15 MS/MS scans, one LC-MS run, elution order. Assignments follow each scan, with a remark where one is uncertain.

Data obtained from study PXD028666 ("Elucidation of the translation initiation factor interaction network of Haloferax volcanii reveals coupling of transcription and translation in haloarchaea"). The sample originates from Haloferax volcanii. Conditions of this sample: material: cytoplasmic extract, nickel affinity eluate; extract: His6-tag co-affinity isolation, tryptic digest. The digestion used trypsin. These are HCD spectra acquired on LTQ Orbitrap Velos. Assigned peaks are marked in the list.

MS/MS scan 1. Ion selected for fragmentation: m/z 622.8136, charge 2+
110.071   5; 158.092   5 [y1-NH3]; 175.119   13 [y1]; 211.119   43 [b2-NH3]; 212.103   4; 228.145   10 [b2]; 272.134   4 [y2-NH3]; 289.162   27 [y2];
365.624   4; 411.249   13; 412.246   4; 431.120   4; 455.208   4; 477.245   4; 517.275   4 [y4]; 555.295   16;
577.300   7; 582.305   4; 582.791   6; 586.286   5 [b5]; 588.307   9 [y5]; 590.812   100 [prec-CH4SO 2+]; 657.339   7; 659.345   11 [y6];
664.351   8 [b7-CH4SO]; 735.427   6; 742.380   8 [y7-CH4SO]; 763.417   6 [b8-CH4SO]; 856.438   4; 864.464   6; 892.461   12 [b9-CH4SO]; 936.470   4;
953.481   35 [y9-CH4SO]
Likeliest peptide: ARPNM(+15.99)AAVENR - probable, 90%; alternatively ARP(+15.99)NMAAVENR - outside chance, 5%
Same sequence; the site is what is uncertain.
Modifications: oxidation on M5
Cleavage: one end was not made by the enzyme

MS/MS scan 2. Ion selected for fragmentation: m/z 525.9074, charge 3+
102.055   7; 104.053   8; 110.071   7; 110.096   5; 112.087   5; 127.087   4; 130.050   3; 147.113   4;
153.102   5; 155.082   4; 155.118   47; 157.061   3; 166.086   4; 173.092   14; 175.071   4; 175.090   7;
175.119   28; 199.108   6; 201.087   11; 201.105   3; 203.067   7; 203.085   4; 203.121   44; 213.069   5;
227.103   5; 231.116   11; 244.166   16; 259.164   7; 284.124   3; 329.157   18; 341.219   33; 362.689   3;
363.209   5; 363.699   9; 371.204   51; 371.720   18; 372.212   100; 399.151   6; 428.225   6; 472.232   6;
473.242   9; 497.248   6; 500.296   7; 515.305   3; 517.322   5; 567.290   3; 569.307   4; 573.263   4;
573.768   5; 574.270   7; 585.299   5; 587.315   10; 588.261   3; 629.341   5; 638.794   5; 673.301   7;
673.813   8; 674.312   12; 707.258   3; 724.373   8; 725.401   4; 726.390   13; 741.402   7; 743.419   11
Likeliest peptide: unknown

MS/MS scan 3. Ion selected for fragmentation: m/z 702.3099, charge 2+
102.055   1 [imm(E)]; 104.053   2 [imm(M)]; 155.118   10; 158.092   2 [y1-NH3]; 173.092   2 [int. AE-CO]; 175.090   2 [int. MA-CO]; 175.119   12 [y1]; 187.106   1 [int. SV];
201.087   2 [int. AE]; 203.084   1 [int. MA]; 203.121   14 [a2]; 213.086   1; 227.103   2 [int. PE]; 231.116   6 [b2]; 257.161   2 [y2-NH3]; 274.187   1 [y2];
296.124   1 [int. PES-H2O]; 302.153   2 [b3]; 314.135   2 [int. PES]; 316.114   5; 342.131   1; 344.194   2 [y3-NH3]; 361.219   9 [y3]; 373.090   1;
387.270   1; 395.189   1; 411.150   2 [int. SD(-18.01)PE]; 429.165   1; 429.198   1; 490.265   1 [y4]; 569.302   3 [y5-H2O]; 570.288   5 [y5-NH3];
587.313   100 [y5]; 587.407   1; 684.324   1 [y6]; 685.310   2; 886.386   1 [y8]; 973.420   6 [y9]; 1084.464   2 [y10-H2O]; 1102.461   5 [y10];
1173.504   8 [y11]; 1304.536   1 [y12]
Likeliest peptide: VMAESDSD(-18.01)PESVR - uncertain, 45%; alternatively VMAESD(-18.01)SDPESVR - outside chance, 35%
Same sequence; the site is what is uncertain.

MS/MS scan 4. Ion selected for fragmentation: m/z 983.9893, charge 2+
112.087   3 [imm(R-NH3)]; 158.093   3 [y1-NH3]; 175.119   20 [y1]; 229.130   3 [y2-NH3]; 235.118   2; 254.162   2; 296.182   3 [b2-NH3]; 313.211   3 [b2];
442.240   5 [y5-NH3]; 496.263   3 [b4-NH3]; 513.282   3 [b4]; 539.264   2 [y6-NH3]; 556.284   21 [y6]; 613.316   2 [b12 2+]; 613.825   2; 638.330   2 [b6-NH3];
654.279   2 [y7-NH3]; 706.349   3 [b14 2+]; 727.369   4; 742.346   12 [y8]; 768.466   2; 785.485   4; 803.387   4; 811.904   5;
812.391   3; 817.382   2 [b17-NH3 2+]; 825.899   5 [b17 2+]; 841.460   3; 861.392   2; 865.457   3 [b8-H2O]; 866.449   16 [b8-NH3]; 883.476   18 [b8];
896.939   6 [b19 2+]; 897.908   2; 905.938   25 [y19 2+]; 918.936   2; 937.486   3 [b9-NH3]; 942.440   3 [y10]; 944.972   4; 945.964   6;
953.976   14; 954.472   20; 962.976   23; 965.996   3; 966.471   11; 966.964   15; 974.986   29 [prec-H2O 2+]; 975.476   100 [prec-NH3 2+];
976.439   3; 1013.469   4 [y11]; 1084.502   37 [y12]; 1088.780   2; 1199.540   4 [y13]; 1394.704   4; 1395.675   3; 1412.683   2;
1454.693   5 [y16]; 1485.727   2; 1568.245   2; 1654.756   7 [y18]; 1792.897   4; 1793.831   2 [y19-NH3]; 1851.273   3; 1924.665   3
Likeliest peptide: RRAEAAIDAAAEADD(-18.01)AAAAR - probable, 85%
Modifications: dehydration on D15

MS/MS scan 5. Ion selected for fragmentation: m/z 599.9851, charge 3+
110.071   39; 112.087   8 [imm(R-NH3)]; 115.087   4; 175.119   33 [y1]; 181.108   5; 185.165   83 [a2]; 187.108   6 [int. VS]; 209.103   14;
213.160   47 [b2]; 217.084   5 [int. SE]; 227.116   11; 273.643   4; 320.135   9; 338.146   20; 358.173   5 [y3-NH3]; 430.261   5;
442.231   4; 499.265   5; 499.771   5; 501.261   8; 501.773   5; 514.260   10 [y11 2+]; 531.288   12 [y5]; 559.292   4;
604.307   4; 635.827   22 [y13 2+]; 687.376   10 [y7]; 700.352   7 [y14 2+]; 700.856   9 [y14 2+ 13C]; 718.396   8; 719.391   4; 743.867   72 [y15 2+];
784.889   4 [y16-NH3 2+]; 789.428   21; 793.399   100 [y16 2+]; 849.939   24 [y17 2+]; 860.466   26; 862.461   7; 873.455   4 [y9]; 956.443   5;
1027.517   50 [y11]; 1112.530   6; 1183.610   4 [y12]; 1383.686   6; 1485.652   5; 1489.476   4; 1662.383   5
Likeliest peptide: VLVSESRPGGEGVGVAER - secure, 99%
Modifications: none
Cleavage: one end was not made by the enzyme

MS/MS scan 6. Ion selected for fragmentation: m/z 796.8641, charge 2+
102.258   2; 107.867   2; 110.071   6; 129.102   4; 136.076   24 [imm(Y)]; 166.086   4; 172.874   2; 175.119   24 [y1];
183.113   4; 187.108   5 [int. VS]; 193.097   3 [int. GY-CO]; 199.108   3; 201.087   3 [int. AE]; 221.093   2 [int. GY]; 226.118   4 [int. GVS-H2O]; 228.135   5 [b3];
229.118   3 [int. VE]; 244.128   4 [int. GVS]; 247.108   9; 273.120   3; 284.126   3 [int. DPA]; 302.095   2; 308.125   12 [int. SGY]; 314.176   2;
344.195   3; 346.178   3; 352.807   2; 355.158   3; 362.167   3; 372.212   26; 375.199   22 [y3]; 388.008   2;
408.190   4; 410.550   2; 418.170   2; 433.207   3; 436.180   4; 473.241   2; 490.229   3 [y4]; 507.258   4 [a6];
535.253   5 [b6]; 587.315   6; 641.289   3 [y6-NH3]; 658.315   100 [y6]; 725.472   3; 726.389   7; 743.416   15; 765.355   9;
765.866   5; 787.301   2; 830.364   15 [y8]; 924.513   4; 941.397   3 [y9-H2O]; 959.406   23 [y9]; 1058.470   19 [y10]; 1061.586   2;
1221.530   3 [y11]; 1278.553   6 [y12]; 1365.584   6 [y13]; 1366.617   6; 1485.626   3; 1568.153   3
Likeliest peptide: AGVSGYVEGDPADAER - secure, 99%
Modifications: none
Cleavage: one end was not made by the enzyme

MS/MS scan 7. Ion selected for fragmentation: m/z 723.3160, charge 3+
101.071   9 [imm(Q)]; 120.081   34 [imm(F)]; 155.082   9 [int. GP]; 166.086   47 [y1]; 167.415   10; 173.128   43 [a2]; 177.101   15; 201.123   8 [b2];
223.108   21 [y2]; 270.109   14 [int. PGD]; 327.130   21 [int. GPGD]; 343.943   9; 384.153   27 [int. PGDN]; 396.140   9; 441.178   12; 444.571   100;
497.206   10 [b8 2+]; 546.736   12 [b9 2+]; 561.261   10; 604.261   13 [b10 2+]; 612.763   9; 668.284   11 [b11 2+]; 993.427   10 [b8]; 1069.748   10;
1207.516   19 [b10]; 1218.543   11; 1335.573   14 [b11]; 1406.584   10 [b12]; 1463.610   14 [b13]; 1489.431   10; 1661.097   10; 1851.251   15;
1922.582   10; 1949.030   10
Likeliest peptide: TVEMHHEEVDQAGPGDNVGF - probable, 90%
Modifications: none
Cleavage: one end was not made by the enzyme

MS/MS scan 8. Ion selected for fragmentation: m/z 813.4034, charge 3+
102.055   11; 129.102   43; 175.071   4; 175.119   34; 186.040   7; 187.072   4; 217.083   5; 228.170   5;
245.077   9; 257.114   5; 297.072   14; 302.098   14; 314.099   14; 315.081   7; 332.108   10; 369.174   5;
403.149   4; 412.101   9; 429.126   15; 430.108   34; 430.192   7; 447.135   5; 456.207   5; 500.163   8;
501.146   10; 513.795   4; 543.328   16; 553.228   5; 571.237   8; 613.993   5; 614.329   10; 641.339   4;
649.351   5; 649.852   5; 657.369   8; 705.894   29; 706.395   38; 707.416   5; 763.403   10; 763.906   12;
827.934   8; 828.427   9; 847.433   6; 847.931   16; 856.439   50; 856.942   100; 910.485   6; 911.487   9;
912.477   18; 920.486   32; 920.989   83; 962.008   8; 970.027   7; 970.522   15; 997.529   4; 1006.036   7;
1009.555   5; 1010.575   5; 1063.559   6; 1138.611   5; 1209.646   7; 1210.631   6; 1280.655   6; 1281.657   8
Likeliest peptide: unassigned

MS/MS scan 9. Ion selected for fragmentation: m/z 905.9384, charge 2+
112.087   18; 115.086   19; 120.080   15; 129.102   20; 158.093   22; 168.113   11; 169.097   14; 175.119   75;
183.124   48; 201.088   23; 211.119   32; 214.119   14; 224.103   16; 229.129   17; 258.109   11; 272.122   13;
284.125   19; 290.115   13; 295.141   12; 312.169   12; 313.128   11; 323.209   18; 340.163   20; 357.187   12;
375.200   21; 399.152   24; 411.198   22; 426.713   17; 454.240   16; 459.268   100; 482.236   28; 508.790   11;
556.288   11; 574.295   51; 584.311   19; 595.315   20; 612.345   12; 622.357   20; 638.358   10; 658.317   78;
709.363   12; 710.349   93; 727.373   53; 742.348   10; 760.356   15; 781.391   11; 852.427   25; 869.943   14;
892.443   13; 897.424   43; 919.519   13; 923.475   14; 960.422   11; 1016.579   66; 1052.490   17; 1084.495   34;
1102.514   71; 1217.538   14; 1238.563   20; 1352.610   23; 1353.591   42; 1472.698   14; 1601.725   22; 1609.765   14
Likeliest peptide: unknown

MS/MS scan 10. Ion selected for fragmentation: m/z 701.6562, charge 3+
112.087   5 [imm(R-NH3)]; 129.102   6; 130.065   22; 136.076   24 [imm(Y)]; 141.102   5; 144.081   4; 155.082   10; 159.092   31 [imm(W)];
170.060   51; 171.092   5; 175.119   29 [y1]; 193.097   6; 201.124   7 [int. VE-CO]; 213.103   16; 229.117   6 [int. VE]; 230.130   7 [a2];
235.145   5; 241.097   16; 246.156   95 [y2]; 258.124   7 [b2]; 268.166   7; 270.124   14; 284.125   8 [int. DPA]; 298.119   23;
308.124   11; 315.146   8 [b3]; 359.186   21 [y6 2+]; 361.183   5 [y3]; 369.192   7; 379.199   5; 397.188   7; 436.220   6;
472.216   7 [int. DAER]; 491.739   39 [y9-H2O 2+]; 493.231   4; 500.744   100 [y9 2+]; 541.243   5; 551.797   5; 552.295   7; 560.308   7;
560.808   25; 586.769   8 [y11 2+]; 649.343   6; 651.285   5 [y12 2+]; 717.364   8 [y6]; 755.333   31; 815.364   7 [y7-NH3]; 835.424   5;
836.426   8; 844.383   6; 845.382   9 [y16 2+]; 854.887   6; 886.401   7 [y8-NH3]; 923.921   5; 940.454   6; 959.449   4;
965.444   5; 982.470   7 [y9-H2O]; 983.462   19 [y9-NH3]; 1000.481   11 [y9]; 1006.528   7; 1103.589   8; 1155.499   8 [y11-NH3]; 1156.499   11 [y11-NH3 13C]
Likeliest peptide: WAGVS(-18.01)GYVEGDPADAERDAR - uncertain, 55%; alternatively WAGVSGYVE(-18.01)GDPADAERDAR - outside chance, 25%
Same sequence; the site is what is uncertain.

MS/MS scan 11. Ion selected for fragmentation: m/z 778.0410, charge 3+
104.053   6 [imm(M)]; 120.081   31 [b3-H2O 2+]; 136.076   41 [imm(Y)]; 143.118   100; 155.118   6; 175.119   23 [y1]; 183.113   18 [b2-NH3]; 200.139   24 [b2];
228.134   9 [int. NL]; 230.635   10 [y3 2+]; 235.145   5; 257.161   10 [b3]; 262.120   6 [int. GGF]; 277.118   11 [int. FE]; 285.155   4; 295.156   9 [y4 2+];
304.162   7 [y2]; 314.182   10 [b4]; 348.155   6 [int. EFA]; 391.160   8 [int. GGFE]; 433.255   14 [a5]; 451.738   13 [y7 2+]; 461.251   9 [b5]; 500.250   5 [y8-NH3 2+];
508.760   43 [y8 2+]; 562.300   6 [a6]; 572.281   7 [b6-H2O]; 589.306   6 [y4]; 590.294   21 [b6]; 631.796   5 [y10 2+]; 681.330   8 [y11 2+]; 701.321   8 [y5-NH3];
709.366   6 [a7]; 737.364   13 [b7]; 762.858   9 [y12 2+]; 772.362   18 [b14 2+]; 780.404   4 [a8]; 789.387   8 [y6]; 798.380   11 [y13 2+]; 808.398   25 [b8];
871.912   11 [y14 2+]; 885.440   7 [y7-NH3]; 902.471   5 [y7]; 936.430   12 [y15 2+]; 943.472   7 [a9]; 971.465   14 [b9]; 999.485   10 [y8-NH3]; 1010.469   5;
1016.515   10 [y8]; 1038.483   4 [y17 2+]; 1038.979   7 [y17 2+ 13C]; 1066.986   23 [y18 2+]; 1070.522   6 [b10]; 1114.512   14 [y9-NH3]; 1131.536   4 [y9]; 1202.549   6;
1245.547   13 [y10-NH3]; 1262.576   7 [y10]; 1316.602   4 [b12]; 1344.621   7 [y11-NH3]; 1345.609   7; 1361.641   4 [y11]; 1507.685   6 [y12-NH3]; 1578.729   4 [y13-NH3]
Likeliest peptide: GK(+14.02)GGFEFAYVMDNLAEERER - probable, 90%
Modifications: methylation on K2

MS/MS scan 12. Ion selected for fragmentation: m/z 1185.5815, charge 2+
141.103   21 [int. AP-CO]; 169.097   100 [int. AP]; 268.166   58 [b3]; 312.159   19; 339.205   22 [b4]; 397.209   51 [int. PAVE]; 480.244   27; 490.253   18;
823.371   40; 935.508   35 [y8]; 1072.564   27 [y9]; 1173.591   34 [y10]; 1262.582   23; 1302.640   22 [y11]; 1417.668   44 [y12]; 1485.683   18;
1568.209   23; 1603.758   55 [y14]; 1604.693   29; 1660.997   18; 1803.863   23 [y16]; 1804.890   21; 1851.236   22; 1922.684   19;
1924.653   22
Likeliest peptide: VAPAVETVADDETHGSTW(+15.99)ISLR - outside chance, 35%

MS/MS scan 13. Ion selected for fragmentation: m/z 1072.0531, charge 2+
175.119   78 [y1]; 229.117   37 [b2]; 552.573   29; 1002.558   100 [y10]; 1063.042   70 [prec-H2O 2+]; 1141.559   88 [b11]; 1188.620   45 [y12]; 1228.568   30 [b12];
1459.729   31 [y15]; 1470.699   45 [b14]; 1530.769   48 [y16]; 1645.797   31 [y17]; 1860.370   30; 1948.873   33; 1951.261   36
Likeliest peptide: EVLRDAAAEADSLEAVASVAR - probable, 90%
Modifications: none
Cleavage: one end was not made by the enzyme

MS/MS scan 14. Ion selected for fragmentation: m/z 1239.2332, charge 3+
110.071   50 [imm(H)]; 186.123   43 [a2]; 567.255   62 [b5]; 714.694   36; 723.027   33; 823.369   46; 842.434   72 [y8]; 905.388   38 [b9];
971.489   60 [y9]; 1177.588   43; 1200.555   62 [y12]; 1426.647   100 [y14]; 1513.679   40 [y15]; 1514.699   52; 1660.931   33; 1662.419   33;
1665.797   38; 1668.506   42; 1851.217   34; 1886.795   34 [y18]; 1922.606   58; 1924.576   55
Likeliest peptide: NVTHN(+0.98)GSGHILHDLFWQNMSPEGGDEPEGALAER - uncertain, 55%; alternatively N(+0.98)VTHNGSGHILHDLFWQNMSPEGGDEPEGALAER - outside chance, 5%

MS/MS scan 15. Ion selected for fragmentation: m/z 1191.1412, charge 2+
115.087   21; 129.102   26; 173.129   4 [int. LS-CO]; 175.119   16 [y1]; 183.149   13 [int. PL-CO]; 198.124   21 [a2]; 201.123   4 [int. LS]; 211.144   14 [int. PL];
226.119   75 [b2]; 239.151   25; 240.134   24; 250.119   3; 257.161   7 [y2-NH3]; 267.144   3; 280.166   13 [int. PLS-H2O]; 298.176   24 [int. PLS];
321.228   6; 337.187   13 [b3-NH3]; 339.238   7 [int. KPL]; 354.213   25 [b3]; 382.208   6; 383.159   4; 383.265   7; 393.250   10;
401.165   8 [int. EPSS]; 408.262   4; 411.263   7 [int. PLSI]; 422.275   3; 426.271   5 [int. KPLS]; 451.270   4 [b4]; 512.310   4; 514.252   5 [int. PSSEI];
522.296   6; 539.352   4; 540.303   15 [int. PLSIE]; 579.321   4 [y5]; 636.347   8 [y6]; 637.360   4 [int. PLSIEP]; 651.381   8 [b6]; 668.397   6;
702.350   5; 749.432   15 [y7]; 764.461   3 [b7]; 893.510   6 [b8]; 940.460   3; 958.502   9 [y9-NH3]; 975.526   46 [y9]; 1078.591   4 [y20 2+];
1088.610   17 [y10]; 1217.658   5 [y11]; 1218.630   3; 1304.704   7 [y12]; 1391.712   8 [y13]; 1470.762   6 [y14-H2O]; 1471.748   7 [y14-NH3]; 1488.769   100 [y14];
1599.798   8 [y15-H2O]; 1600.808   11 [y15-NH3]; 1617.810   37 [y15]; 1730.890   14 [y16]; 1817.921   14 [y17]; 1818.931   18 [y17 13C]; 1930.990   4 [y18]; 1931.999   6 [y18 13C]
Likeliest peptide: PQKPLSIEPSSEIPELGSFAVR - secure, 99%
Modifications: none